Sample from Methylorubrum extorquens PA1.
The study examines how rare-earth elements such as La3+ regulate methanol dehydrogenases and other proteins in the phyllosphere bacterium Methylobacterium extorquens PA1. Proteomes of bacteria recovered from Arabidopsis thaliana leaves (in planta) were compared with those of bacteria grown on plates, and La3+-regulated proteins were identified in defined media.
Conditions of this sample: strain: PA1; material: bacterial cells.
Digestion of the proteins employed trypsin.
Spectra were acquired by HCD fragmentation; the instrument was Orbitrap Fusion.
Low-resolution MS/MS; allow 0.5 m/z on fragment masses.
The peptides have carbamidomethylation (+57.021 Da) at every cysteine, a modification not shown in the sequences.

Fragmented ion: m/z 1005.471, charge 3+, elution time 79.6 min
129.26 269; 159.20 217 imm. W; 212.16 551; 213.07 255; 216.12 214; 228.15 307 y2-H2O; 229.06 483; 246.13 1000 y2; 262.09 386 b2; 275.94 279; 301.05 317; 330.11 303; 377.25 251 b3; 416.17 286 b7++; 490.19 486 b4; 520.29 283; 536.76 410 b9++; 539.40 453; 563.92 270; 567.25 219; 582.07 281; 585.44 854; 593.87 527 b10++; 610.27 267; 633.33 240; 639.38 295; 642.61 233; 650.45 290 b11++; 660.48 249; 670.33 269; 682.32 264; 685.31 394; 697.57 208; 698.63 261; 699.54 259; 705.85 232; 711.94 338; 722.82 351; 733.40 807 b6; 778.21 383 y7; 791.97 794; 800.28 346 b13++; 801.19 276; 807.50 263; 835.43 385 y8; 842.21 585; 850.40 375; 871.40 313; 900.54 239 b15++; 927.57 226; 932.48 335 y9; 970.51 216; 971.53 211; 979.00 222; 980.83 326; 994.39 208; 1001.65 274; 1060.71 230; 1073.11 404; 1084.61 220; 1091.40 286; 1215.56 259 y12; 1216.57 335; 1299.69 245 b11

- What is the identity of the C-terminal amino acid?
  L/I, that is, leucine or isoleucine.

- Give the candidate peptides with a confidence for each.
  TCDIKDPNQNINWVTPEGPGGPNYTNL
Chance of being right: 0.99

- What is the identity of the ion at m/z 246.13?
  Identity of m/z 246.13: y2 - the last 2 residues (NL), charge 1+.